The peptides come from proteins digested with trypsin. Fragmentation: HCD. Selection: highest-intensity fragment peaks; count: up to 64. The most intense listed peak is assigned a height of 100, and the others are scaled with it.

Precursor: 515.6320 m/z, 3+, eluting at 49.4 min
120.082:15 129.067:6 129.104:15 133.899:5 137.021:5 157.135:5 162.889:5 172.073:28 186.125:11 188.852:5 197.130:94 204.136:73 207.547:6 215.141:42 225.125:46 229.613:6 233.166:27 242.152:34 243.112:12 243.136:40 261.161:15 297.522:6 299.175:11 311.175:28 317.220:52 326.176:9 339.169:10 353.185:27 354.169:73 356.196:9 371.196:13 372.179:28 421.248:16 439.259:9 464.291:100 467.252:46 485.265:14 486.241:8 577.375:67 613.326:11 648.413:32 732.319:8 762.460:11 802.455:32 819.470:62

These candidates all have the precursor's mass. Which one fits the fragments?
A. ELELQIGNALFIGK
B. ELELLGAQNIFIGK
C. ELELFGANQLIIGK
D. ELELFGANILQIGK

It is A, ELELQIGNALFIGK. Number of matched b and y ions: 11 for A, 8 for B, 5 for C and 5 for D.

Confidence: 0.99
Ion assignments: 464.29 [y4+]; 204.14 [y2+]; 354.17 [b3-H2O+]; 577.38 [y5+]; 819.47 [y8+]; 317.22 [y3+]; 225.13 [b2-H2O+]; 467.25 [b4-H2O+]; 215.14 [a2+]; 243.14 [b2+]; 242.15 [internal-LQ]; 648.41 [y6+]; 802.46 [y8-NH3+]; 172.07 [internal-GN]; 372.18 [b3+]; 353.19 [internal-ELQ-H2O]; 233.17 [internal-LF-CO]; 120.08 [Imm-F]; 261.16 [internal-LF]; 129.10 [y1-H2O+]; 485.27 [b4+]; 371.20 [internal-ELQ]; 243.11 [internal-GNA]; 613.33 [b5+]; 762.46 [y7+]; 186.13 [y2-H2O+]; 299.18 [internal-QIG]; 356.20 [internal-IGNA]